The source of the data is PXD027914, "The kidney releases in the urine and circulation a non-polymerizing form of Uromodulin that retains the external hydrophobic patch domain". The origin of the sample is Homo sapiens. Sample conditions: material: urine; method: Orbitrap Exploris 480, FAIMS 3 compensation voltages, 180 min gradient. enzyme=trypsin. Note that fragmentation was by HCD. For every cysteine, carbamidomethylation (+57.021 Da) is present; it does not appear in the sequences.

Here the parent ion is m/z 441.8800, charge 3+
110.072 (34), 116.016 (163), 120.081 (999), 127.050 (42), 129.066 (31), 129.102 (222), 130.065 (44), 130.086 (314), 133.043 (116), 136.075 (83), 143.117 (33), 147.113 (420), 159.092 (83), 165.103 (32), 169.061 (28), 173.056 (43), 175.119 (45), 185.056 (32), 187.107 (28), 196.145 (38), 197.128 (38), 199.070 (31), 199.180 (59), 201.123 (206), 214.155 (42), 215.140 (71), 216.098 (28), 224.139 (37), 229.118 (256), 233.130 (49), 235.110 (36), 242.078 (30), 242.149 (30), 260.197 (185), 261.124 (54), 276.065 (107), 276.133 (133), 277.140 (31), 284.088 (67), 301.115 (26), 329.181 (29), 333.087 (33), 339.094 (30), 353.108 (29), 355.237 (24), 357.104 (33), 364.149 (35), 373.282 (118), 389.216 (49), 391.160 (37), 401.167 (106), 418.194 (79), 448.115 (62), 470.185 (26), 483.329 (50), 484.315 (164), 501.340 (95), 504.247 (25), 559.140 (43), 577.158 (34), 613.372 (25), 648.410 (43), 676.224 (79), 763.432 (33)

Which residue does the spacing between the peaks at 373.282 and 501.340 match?
Measured gap 128.058 versus residue mass 128.059: a match to glutamine (Q).

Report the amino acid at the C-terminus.
Lysine (K).

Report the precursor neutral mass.
It comes to 1322.618 Da, via (m/z − 1.00728) × 3.

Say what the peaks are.
y1: 147.113
y2: 260.197
y3: 373.282
y4: 501.340
y5: 648.410
y6: 763.432
b2: 229.118
b4: 401.167
b6: 676.224
y1-H2O: 129.102
y1-NH3: 130.086
y4-H2O: 483.329
y4-NH3: 484.315
a2: 201.123
internal GD: 173.056
internal QL-CO: 214.155
internal QL: 242.149
internal DC: 276.065
internal FQ: 276.133
internal GDC: 333.087
internal QLL: 355.237
internal FQL: 389.216
internal DFQ: 391.160
internal GDCD: 448.115
internal DFQL: 504.247
immonium F: 120.081
immonium C(cam): 133.043

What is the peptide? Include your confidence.
1. VEGDCDFQLLK | 0.99

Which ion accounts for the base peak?
Peak m/z 120.081 -> immonium F: the immonium ion of phenylalanine.